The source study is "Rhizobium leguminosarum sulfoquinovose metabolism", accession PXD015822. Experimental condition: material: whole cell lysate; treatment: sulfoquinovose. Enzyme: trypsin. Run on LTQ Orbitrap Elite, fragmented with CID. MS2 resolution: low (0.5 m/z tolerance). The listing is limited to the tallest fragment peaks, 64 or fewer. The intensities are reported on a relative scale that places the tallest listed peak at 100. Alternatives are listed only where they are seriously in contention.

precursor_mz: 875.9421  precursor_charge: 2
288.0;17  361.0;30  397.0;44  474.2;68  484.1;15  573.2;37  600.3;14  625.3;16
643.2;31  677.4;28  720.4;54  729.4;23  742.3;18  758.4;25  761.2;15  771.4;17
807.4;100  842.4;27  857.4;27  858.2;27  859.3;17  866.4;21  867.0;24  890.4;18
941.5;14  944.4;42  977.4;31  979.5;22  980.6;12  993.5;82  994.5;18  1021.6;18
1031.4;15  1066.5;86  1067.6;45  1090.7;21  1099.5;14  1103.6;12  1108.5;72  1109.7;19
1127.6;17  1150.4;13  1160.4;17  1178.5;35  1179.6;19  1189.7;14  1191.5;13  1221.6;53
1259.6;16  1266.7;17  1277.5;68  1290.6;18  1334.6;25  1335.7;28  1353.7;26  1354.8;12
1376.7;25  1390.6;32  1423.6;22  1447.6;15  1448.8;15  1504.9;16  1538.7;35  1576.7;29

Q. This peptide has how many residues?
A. It has 14 residues.

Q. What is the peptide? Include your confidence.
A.
1) IVDSDLDWSFVLWR - almost certain, 99%

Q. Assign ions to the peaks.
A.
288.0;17 [none]  361.0;30 [y2]  397.0;44 [none]  474.2;68 [y3]  484.1;15 [none]  573.2;37 [y4]  600.3;14 [none]  625.3;16 [b6-H2O]
643.2;31 [b6]  677.4;28 [none]  720.4;54 [y5]  729.4;23 [none]  742.3;18 [none]  758.4;25 [b7]  761.2;15 [none]  771.4;17 [none]
807.4;100 [y6]  842.4;27 [none]  857.4;27 [none]  858.2;27 [none]  859.3;17 [none]  866.4;21 [none]  867.0;24 [prec-H2O 2+]  890.4;18 [none]
941.5;14 [none]  944.4;42 [b8]  977.4;31 [none]  979.5;22 [none]  980.6;12 [none]  993.5;82 [y7]  994.5;18 [y7 isotope]  1021.6;18 [none]
1031.4;15 [b9]  1066.5;86 [none]  1067.6;45 [none]  1090.7;21 [none]  1099.5;14 [none]  1103.6;12 [none]  1108.5;72 [y8]  1109.7;19 [y8 isotope]
1127.6;17 [none]  1150.4;13 [none]  1160.4;17 [b10-H2O]  1178.5;35 [b10]  1179.6;19 [b10 isotope]  1189.7;14 [none]  1191.5;13 [none]  1221.6;53 [y9]
1259.6;16 [b11-H2O]  1266.7;17 [none]  1277.5;68 [b11]  1290.6;18 [none]  1334.6;25 [none]  1335.7;28 [none]  1353.7;26 [none]  1354.8;12 [none]
1376.7;25 [none]  1390.6;32 [b12]  1423.6;22 [y11]  1447.6;15 [none]  1448.8;15 [none]  1504.9;16 [none]  1538.7;35 [y12]  1576.7;29 [b13]

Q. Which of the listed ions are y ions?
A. y2, y3, y4, y5, y6, y7, y8, y9, y11 and y12.

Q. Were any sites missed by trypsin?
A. No.